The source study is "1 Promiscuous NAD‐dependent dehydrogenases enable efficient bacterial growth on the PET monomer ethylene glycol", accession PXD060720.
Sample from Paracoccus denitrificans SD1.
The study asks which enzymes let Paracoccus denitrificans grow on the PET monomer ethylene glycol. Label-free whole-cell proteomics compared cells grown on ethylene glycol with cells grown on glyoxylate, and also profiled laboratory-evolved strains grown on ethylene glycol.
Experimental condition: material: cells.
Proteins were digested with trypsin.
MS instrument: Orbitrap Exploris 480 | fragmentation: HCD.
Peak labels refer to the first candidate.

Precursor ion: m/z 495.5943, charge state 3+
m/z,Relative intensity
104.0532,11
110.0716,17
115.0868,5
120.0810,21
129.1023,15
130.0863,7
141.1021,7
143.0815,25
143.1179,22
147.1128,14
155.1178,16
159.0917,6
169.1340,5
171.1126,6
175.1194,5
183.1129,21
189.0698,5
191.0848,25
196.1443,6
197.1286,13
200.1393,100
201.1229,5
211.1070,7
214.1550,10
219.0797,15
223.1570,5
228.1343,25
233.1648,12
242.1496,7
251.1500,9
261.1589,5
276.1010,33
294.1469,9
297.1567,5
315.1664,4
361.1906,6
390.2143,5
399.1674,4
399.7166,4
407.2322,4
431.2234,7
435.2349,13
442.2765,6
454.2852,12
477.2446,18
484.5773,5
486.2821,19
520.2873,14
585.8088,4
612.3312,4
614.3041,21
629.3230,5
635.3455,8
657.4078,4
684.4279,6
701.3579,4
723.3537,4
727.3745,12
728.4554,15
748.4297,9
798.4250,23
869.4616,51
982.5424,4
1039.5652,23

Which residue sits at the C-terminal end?
The residue is lysine (K).

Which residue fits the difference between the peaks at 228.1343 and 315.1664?
Gap of 87.0321 observed, consistent with residue mass 87.0320 for serine (S).

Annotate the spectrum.
200.1393 -> a2, 869.4616 -> y8, 276.1010 -> internal SMG, 191.0848 -> internal SM-CO, 228.1343 -> b2, 143.0815 -> internal AA, 1039.5652 -> y10, 798.4250 -> y7, 143.1179 -> internal GI-CO, 183.1129 -> internal LS-H2O, 614.3041 -> y5, 477.2446 -> y4, 110.0716 -> imm. H, 129.1023 -> y1-H2O, 219.0797 -> internal SM, 520.2873 -> y10++, 147.1128 -> y1, 435.2349 -> y8++, 104.0532 -> imm. M, 251.1500 -> internal LH, 211.1070 -> b2-NH3, 242.1496 -> internal GIA, 130.0863 -> y1-NH3, 159.0917 -> imm. W, 171.1126 -> internal GI, 297.1567 -> b3-H2O, 223.1570 -> internal LH-CO, 115.0868 -> internal AA-CO, 629.3230 -> y12++, 390.2143 -> y3, 189.0698 -> internal MG, 201.1229 -> internal LS, 399.7166 -> y7++, 982.5424 -> y9, 585.8088 -> y11++, 315.1664 -> b3

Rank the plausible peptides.
  NLSMGIAALHSGWK (99%)